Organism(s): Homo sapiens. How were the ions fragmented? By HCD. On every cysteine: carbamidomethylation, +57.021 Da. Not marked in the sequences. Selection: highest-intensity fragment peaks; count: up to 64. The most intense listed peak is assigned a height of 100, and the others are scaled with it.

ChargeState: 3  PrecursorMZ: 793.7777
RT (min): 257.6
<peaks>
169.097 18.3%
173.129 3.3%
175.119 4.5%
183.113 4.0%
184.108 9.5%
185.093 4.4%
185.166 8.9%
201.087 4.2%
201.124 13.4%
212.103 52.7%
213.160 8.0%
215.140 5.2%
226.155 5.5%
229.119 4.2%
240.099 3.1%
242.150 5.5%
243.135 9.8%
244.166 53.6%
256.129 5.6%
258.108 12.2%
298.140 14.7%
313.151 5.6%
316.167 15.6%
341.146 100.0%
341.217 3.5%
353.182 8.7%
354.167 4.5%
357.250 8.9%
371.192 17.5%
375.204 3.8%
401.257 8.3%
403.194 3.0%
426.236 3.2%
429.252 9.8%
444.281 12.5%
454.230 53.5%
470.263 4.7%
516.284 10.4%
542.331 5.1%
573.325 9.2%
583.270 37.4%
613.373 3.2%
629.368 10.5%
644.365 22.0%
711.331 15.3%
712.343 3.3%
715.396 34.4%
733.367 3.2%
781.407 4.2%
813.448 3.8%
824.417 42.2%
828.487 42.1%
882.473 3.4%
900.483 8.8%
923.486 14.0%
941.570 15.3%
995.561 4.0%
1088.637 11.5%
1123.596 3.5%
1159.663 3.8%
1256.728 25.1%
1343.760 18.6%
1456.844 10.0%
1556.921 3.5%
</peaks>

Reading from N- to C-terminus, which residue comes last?
Lysine, symbol K.

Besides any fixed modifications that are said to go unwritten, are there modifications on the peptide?
Yes, this peptide has carbamylation on the N-terminus.

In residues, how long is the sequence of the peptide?
22 amino acid residues.

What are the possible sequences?
[Carbamyl]-PAELEQIVLSPAFILAAESLPK
Match probability: 0.99

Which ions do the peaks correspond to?
341.15 (b3), 244.17 (y2), 454.23 (b4), 212.10 (b2), 824.42 (b7), 828.49 (y8), 583.27 (b5), 715.40 (y7), 1256.73 (y12), 644.37 (y6), 1343.76 (y13), 169.10 (internal PA), 371.19 (internal LEQ), 316.17 (internal PAF), 711.33 (b6), 941.57 (y9), 923.49 (b8), 201.12 (internal LS), 444.28 (y4), 258.11 (internal EQ), 1088.64 (y10), 1456.84 (y14), 429.25 (internal PAFI), 243.14 (internal EL), 184.11 (a2), 573.33 (y5), 357.25 (y3), 185.17 (internal IV-CO), 353.18 (internal LEQ-H2O), 213.16 (internal IV), 256.13 (internal SPA), 313.15 (a3), 242.15 (internal QI), 226.16 (y2-H2O), 215.14 (internal EL-CO), 542.33 (internal PAFIL), 470.26 (internal EQIV), 185.09 (internal SP), 201.09 (internal AE), 183.11 (internal LS-H2O), 1159.66 (y11), 1123.60 (b10), 341.22 (internal QIV), 173.13 (internal LS-CO), 426.24 (a4), 613.37 (internal PAFILA), 240.10 (internal EQ-H2O)